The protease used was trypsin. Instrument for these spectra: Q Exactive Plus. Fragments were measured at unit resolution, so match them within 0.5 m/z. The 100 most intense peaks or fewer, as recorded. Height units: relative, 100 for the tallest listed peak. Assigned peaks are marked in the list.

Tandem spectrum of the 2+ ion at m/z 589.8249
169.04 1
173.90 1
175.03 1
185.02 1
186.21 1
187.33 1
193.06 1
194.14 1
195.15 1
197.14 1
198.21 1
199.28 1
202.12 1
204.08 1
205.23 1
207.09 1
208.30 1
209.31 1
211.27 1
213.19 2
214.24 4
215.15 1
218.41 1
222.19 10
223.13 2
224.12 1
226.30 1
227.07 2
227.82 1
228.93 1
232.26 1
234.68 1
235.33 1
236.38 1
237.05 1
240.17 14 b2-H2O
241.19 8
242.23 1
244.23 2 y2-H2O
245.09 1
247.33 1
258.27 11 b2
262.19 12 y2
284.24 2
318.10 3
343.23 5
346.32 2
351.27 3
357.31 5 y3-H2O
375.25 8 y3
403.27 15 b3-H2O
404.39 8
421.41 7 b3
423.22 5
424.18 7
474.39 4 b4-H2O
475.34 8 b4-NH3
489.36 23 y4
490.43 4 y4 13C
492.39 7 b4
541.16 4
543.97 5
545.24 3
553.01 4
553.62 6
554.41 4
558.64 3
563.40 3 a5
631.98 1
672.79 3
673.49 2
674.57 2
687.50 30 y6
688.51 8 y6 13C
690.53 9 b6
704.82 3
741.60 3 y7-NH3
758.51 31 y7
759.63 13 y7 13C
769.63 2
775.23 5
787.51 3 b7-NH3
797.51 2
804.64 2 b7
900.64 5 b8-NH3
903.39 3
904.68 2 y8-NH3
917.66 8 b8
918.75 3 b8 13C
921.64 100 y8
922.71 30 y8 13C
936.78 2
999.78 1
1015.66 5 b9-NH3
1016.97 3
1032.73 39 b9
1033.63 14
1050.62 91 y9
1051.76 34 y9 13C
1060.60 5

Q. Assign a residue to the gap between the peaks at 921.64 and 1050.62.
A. The observed gap, 128.98, agrees with the residue mass of glutamate (E), 129.04.

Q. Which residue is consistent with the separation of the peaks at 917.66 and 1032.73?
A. Observed difference: 115.07. Matching residue: aspartate (D). Residue mass: 115.03.

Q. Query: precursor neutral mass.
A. It is 1177.635 Da, since (m/z − 1.00728) × 2 gives that value.

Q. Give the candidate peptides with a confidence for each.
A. {"KEYAVVNLDK": 0.99}

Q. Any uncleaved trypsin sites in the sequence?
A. 1, namely after K1.